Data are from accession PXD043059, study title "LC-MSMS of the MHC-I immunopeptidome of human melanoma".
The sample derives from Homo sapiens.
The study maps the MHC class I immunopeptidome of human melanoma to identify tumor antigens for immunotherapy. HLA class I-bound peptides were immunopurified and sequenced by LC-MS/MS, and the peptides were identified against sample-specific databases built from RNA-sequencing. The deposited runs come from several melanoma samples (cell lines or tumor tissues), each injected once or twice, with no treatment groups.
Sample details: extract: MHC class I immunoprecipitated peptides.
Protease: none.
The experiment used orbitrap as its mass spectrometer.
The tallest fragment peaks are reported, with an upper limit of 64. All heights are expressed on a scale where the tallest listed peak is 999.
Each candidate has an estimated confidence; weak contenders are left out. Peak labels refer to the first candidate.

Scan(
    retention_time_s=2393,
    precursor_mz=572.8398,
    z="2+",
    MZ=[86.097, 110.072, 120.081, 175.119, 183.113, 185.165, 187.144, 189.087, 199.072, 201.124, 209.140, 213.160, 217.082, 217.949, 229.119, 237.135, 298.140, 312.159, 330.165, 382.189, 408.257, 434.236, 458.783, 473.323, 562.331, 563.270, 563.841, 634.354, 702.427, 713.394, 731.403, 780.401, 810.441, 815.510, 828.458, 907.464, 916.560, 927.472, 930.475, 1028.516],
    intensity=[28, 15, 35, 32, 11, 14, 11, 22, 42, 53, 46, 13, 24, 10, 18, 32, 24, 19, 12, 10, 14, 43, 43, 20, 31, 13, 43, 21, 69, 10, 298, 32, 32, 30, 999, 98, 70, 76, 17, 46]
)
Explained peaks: 175.119: y1 +R, 473.323: y4 +GIK, 702.427: y6 +QT, 815.510: y7 +L, 408.257: y7++, 916.560: y8 +T, 458.783: y8++, 229.119: b2 +EV, 330.165: b3 +T, 312.159: b3-H2O, 201.124: a2, 86.097: imm L/I
Sequence: EVTLQTGIKR
Match confidence: 0.99
Mods: none
Bonds covered: 5 of 9
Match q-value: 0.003
Organism: Homo sapiens